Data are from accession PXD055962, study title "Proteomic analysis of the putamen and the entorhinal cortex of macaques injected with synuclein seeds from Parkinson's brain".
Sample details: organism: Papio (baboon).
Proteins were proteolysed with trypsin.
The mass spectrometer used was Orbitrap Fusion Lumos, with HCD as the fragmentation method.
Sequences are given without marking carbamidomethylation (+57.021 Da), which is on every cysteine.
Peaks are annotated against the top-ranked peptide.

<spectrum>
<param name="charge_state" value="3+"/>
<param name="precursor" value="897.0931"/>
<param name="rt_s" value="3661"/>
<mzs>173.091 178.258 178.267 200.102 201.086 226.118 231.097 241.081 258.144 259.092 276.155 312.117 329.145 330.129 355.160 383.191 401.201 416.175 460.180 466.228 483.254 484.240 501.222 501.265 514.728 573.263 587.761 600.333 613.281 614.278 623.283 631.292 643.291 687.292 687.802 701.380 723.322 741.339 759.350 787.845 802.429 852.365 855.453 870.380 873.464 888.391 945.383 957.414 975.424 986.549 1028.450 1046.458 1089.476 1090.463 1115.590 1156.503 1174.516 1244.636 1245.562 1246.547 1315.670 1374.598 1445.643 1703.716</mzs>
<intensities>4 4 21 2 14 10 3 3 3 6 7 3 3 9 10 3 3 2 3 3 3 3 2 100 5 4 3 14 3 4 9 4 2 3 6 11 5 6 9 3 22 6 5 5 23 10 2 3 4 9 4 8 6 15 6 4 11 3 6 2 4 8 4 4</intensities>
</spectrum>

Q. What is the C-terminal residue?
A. Lysine, i.e. K.

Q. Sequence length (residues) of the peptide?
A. Peptide length = 26 residues.

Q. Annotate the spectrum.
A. y2+ 276.155, y4+ 501.265, y5+ 600.333, y6+ 701.380, y7+ 802.429, y8+ 873.464, y9+ 986.549, y10+ 1115.590, y11+ 1244.636, y12+ 1315.670, b4+ 401.201, b6+ 631.292, b8+ 759.350, b9+ 888.391, b10+ 975.424, b11+ 1046.458, b12+ 1174.516, b13+ 1245.562, b14+ 1374.598, b15+ 1445.643, b17+ 1703.716, y2-H2O+ 258.144, y4-H2O+ 483.254, y8-H2O+ 855.453, b4-H2O+ 383.191, b5-H2O+ 484.240, b6-H2O+ 613.281, b8-H2O+ 741.339, b9-H2O+ 870.380, b10-H2O+ 957.414, b11-H2O+ 1028.450, b12-H2O+ 1156.503, int AT 173.091, int AQ 200.102, int AE 201.086, int PQ 226.118, int TE 231.097, int EE-H2O 241.081, int EE 259.092, int EAE-H2O 312.117, int QAE 329.145, int EAE 330.129, int PQE 355.160, int ESAQ 416.175

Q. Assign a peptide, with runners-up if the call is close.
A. IGTETEGAESAQAEAEELATTVPQEK
Confidence in the match: very strong, 99%

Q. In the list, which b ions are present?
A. b4, b6, b8, b9, b10, b11, b12, b13, b14, b15 and b17.

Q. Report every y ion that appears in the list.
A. y2, y4, y5, y6, y7, y8, y9, y10, y11 and y12.

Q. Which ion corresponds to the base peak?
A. The peak at m/z 501.265 comes from y4+, that is, the last 4 residues (PQEK), charge 1+.